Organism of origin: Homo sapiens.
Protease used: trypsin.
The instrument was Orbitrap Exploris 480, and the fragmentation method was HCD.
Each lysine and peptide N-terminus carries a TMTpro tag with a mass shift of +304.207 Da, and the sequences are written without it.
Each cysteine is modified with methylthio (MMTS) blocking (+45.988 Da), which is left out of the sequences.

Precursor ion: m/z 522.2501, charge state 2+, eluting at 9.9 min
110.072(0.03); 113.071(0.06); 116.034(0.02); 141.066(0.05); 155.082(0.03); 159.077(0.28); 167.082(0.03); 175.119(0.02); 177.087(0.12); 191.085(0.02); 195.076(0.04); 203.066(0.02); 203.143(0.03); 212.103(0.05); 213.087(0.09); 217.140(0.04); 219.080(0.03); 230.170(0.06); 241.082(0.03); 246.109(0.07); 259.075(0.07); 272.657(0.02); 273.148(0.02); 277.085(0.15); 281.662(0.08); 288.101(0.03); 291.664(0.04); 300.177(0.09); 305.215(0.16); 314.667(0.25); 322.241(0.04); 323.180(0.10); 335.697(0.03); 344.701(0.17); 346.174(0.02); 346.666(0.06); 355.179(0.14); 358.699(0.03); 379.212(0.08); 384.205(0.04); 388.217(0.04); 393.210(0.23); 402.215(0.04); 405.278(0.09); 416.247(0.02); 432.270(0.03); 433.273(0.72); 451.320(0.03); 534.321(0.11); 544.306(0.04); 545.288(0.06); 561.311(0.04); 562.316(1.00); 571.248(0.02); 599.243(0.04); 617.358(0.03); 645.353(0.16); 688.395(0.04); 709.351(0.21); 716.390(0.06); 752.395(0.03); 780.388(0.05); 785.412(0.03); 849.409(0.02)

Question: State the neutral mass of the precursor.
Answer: Neutral mass = 2 × (m/z − 1.00728) = 1042.486 Da.

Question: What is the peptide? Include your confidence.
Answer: QEM[Oxidation]ASAS (99%)

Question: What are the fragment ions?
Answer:
- y2-H2O, 159.077
- y2, 177.087
- internal M[Oxidation]A-CO, 191.085
- internal M[Oxidation]A, 219.080
- y3-H2O, 246.109
- internal EM[Oxidation]-H2O, 259.075
- internal EM[Oxidation], 277.085
- intact tag, 305.215
- a1, 405.278
- b1, 433.273
- a2, 534.321
- b2-H2O, 544.306
- b2-NH3, 545.288
- b2, 562.316
- b3-CH4SO, 645.353
- b3, 709.351
- b4-CH4SO, 716.390
- a4, 752.395
- b4, 780.388
- b5-H2O, 849.409

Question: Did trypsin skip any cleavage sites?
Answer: Count: 0.

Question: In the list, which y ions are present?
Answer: y2.

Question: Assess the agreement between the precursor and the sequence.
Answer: The theoretical m/z is 522.2536, which gives an error of -6.6 ppm.

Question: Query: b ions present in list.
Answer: b1, b2, b3 and b4.